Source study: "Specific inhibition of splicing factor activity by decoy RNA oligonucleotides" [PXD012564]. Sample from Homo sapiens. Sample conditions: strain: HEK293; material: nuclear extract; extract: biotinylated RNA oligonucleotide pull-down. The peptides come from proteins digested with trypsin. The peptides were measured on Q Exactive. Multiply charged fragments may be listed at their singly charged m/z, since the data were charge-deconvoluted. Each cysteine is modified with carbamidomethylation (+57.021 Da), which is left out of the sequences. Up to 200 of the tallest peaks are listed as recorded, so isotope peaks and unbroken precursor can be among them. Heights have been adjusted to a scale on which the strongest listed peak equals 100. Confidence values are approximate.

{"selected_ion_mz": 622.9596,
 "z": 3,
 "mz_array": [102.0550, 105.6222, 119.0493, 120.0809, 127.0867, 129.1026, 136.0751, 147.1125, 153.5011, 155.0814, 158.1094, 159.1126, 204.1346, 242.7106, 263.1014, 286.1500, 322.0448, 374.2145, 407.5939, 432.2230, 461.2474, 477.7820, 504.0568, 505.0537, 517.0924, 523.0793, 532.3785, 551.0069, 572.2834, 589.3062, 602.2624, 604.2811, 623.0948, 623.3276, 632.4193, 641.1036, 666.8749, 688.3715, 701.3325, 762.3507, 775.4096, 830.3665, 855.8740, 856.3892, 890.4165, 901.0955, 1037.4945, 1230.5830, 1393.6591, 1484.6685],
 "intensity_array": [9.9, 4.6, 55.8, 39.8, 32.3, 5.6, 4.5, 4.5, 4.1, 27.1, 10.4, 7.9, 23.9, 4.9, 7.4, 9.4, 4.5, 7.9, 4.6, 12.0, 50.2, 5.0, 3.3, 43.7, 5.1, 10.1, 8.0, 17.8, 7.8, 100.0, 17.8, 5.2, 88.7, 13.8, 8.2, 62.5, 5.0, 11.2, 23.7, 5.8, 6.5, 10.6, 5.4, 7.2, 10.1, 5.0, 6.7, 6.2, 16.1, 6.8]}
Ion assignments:
374.2145  y3
461.2474  y4
589.3062  y5
688.3715  y6
775.4096  y7
890.4165  y8
1037.4945  y9
602.2624  b6
701.3325  b7
830.3665  b8
286.1500  y2-NH3
572.2834  y5-NH3
263.1014  FD internal
102.0550  immonium E
120.0809  immonium F
Best candidate: N(deam)GVQAMVEFDSVQSAQR
Estimated probability: 95%
Other candidates: none found
Mods: deamidation on N1; Calculated monoisotopic mass: 1865.8578 Da; Error: -0.4 ppm; Cleavages seen: 9 of 16; Taxon: Homo sapiens; Measured neutral mass: 1865.857 Da